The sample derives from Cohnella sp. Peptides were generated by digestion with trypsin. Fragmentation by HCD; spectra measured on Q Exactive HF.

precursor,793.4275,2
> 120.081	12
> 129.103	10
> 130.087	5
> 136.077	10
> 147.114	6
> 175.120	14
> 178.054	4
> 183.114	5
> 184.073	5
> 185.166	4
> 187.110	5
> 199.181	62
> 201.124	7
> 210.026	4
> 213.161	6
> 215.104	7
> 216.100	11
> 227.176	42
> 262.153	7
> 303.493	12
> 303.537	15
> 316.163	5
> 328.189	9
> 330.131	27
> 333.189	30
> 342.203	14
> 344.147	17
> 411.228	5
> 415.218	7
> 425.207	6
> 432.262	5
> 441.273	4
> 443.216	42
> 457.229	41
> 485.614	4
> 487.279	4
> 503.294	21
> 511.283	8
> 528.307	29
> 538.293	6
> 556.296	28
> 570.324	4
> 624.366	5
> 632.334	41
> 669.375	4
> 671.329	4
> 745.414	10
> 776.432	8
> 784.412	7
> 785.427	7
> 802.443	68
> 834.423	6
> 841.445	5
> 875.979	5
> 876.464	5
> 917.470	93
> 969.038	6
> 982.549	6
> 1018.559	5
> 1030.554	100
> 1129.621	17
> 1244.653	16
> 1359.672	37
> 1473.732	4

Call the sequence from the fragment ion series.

Charge 2+ and m/z 793.4275 put the neutral mass of the precursor at 1584.840 Da.

y ladder as read from the C-terminus, with water plus a proton (19.018) as the base:
y1 175.120: +156.102 = R
y2 262.153: +87.033 = S
y3 333.189: +71.036 = A
y4 432.262: +99.073 = V
y5 503.294: +71.032 = A
y6 632.334: +129.040 = E
y7 745.414: +113.080 = L/I
y8 802.443: +57.029 = G
y9 917.470: +115.027 = D
y10 1030.554: +113.084 = L/I
y11 1129.621: +99.067 = V
y12 1244.653: +115.032 = D
y13 1359.672: +115.019 = D
What is left from the last y ion to MH+: 226.18 = possibly L/I + L/I

b ladder, read from the N-terminal end, beginning with a proton (1.007):
b2 227.176: +226.169 = possibly L/I + L/I
b3 342.203: +115.027 = D
b4 457.229: +115.026 = D
b5 556.296: +99.067 = V
b6 669.375: +113.079 = L/I
b7 784.412: +115.037 = D
b8 841.445: +57.033 = G

From these steps alone: <226.169>DDVLDGLEAVASR. Each L may be isoleucine.

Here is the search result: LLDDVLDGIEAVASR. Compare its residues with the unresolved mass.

- LL: calculated 226.168, observed 226.169
Its calculated mass is 1584.836 Da, and the precursor gives 1584.840.

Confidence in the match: firm, 99%
Annotated peaks: 1030.554 is y10; 917.470 is y9; 802.443 is y8; 199.181 is a2; 443.216 is LDDV internal; 227.176 is b2; 457.229 is b4; 632.334 is y6; 1359.672 is y13; 333.189 is y3; 528.307 is a5; 556.296 is b5; 330.131 is DDV internal; 503.294 is y5; 1129.621 is y11; 344.147 is LDD internal; 1244.653 is y12; 175.120 is y1; 342.203 is b3; 745.414 is y7; 328.189 is DVL internal; 215.104 is DV internal; 784.412 is b7; 262.153 is y2; 785.427 is y8-NH3; 213.161 is VL internal; 538.293 is b5-H2O; 432.262 is y4; 316.163 is y3-NH3; 187.110 is DV-CO internal; 841.445 is b8; 185.166 is VL-CO internal; 669.375 is b6; 671.329 is y13-H2O²⁺